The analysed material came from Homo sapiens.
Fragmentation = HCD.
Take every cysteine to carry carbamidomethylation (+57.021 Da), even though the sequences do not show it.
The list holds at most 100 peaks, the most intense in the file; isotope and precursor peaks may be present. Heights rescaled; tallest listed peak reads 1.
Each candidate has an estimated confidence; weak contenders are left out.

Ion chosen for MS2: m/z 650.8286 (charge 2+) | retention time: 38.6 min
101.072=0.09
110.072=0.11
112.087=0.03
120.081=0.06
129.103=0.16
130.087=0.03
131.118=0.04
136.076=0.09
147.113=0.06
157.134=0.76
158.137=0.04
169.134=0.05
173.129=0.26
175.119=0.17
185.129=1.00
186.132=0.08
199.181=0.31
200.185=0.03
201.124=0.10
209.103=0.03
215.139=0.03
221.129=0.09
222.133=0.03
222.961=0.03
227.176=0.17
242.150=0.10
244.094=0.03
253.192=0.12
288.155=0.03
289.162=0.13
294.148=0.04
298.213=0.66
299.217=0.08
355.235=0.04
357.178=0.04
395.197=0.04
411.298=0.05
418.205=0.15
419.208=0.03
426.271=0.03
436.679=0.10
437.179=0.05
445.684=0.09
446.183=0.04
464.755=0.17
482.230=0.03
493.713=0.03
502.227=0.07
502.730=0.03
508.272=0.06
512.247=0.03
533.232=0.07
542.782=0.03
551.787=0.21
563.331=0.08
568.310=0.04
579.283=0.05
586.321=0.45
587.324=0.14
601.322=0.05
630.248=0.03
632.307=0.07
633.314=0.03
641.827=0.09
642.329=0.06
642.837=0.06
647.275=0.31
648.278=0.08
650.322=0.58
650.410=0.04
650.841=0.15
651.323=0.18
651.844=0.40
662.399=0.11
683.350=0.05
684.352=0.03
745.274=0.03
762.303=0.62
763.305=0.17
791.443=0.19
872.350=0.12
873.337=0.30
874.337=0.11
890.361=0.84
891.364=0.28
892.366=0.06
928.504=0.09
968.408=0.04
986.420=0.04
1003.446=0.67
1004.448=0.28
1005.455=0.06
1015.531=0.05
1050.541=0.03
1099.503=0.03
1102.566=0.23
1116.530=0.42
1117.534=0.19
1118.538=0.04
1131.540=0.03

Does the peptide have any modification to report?
No modifications to list.

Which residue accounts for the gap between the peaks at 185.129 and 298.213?
Peak-to-peak difference 113.084; matches leucine or isoleucine (L/I), residue mass 113.084.

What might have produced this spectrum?
AILLQDNDENR [99%]

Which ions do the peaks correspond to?
b2 (185.129), y7 (890.361), a2 (157.134), y8 (1003.446), b3 (298.213), y6 (762.303), y9 (1116.530), y5 (647.275), int IL-CO (199.181), y7-NH3 (873.337), y7 13C (891.364), y8 13C (1004.448), y9 13C (1117.534), y1 (175.119), int IL (227.176), y6 13C (763.305), y3 (418.205), y2 (289.162), y7-H2O (872.350), y7-NH3 13C (874.337), int LQ (242.150), y7-H2O++ (436.679), Imm-Q (101.072), p-H2O++ (641.827), y7++ (445.684), b2 13C (186.132), y5 13C (648.278), b3 13C (299.217), y4 (533.232), y8++ (502.227), p-H2O++ 13C (642.329), y7 13C2 (892.366), y8 13C2 (1005.455), b4 (411.298), y7-H2O++ 13C (437.179), int LQD (357.178), y8-NH3 (986.420), a2 13C (158.137), y9 13C2 (1118.538), int LLQ (355.235), y7++ 13C (446.183), y5-NH3 (630.248), y6-NH3 (745.274), int QD (244.094), y9-NH3 (1099.503), y8-NH3++ (493.713), y8++ 13C (502.730), int IL-CO 13C (200.185), Imm-R-NH3 (112.087), y3 13C (419.208)

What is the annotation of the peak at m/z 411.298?
m/z 411.298, ion b4, the first 4 residues (AILL), charge 1+.

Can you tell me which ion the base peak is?
Ion b2 is the peak at m/z 185.129: the first 2 residues (AI), charge 1+.

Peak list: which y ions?
y1, y2, y3, y4, y5, y6, y7, y8 and y9.

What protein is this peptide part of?
Beta-catenin-like protein 1 (CTNNBL1, Q8WYA6), residues 267 to 277.